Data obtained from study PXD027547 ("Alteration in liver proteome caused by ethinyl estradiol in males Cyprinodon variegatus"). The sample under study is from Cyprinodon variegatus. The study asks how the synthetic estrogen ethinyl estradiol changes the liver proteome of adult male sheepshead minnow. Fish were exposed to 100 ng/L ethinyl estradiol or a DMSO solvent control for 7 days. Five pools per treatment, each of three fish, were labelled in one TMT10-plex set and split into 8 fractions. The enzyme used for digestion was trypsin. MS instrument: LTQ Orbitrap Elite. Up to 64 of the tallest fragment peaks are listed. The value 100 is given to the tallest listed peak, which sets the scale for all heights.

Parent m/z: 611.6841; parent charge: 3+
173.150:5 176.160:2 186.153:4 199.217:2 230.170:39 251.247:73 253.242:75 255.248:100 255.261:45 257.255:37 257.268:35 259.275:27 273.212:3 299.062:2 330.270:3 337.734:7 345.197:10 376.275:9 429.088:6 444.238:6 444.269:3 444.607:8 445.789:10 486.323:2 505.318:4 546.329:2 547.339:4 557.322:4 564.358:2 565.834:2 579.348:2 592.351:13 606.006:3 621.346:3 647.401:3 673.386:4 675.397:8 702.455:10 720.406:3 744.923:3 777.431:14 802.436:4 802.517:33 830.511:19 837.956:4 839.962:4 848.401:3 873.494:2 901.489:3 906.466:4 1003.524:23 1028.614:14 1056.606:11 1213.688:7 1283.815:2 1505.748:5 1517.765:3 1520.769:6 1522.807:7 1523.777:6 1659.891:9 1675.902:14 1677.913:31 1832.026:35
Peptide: [TMT6plex]-DK[TMT6plex]QPEGQSEK[TMT6plex]
Est. probability: 99%
Competing matches: none in contention
Molecular formula: C70[13C]12H136N17[15N]3O26
Monoisotopic mass: 1832.0248 Da
Intensity explained: 26%
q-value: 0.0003
Protein: Thyroid hormone receptor associated protein 3b (A0A3Q2DLH1)
Protein positions: 194-203
Precursor neutral mass: 1832.030 Da
Order not fixed by the main ion series: none
Peaks accounted for:
intact tag: 230.170
b1: 345.197
y1: 376.275
y2: 505.318
b6 2+: 557.322
y3: 592.351
parent-NH3 3+: 606.006
b7 2+: 621.346
b2: 702.455
y4: 720.406
y9 2+: 744.923
y5: 777.431
a3: 802.517
b3: 830.511
y6: 906.466
y7: 1003.524
a5: 1028.614
b5: 1056.606